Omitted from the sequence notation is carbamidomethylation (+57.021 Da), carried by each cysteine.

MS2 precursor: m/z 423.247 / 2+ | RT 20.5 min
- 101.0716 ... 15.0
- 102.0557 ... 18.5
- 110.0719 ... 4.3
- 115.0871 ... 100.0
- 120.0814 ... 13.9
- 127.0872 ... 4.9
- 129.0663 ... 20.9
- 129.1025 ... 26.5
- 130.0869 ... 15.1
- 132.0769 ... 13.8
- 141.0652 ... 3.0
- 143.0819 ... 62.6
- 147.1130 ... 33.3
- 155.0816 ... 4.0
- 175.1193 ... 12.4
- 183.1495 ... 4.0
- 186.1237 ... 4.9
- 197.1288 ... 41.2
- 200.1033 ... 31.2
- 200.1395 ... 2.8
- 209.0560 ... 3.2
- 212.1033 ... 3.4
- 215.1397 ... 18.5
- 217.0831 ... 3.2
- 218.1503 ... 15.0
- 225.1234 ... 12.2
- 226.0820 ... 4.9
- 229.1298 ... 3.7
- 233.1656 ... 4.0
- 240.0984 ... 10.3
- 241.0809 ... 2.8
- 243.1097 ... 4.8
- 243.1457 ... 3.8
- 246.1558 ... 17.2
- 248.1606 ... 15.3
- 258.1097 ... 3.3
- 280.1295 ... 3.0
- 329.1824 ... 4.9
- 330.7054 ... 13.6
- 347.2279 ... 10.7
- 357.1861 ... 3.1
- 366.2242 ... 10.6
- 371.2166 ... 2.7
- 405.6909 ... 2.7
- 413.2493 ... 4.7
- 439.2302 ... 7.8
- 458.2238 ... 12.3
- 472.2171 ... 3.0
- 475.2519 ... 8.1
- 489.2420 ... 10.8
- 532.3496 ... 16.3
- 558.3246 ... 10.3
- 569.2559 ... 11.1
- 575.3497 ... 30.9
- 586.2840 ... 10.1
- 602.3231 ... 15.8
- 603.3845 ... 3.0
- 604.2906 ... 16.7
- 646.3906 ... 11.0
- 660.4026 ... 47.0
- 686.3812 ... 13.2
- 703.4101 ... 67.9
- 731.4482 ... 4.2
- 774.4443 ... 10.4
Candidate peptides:
1. (carb)-AAGAGKVTK (prob. 90%)
2. AAGAGK(carb)VTK (prob. 5%)
Localization is not certain.
Modified residues: carbamylation on the N-terminus
Chemical formula: C35H64N12O12
Calculated monoisotopic mass: 844.4767 Da
Share of listed intensity explained: 22%
Backbone bonds with an ion: 7 of 8
Stretches of unproven order: G5-K6
Marked peaks, taking the likeliest candidate: 129.10 is y1-H2O | 130.09 is y1-NH3 | 147.11 is y1 | 243.11 is b3 | 248.16 is y2 | 330.71 is y7 2+ | 347.23 is y3 | 366.22 is y8 2+ | 532.35 is y5 | 603.38 is y6 | 660.40 is y7 | 731.45 is y8

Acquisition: This sample is of Homo sapiens origin. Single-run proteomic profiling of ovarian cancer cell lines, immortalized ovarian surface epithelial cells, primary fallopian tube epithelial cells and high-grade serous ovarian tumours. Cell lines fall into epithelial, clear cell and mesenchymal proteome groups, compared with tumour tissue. Conditions of this sample: material: cell line; strain: IGROV1CP. Protein cleavage by trypsin. The experiment used HCD for fragmentation.